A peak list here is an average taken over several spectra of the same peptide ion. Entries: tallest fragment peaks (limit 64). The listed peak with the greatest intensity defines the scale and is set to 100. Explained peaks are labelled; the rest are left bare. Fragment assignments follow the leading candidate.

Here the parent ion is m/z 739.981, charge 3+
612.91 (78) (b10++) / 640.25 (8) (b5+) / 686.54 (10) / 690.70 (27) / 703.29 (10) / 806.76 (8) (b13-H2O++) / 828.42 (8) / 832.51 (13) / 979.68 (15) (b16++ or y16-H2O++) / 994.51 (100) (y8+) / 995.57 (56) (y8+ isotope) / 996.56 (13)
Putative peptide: NKS[Phospho]DDDQNNIYENDIVNK
ID confidence: tentative, 60%

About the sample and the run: The sample is from Plasmodium falciparum. Fragmentation technique: CID. Fragment masses are of low resolution, good to about 0.5 m/z.